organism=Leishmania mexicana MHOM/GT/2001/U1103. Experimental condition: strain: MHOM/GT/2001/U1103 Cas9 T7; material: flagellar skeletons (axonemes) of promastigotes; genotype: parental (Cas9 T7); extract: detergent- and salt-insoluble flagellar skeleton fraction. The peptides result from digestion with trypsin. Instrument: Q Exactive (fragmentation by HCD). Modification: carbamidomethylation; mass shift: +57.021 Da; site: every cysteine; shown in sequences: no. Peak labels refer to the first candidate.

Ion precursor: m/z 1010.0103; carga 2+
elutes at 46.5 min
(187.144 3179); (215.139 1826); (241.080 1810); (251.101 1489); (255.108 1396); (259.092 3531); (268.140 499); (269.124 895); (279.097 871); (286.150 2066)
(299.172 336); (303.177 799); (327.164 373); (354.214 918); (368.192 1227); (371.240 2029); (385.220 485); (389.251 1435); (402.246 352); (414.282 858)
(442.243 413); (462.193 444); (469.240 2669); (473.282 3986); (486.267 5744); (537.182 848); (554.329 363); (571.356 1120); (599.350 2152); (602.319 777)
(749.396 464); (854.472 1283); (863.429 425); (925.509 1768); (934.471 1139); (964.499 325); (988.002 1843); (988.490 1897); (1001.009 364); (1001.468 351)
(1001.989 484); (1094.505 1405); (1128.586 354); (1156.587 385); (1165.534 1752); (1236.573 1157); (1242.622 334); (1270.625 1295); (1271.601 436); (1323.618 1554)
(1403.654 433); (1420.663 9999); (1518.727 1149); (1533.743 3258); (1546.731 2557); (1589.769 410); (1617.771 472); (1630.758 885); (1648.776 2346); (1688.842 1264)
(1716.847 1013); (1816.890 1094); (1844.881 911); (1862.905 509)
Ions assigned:
- 303.18: y2 +QR
- 402.25: y3 +V
- 473.28: y4 +A
- 602.32: y5 +E
- 749.40: y6 +F
- 863.43: y7 +N
- 934.47: y8 +A
- 1094.51: y9 +C
- 1165.53: y10 +A
- 1236.57: y11 +A
- 1323.62: y12 +S
- 1420.66: y13 +P
- 1533.74: y14 +L
- 1648.78: y15 +D
- 215.14: b2 +TL
- 371.24: b3 +R
- 486.27: b4 +D
- 599.35: b5 +L
- 854.47: b8 +PSA
- 925.51: b9 +A
- 1156.59: b11 +CA
- 1270.63: b12 +N
- 1546.73: b14 +FE
- 1617.77: b15 +A
- 1716.85: b16 +V
- 1844.88: b17 +Q
- 286.15: y2-NH3
- 385.22: y3-NH3
- 1630.76: y15-H2O
- 354.21: b3-NH3
- 469.24: b4-NH3
- 187.14: a2
- 571.36: a5
- 1128.59: a11
- 1242.62: a12
- 1518.73: a14
- 1589.77: a15
- 1688.84: a16
- 1816.89: a17
- 1001.01: precursor-H2O^2
- 299.17: int AVQ
- 327.16: int PSAA
Putative peptide: TLRDLPSAACANFEAVQR, probability 99%
Elemental formula: C85H139N27O28S
Monoisotopic mass: 2018.0004 Da
Precursor error: +2.8 ppm
Explained intensity: 75%
Cleavages seen: 16 of 17
Protein: Adenylosuccinate synthetase (LMXM_13_1190, E9APE3)
Stretches of unproven order: T1-L2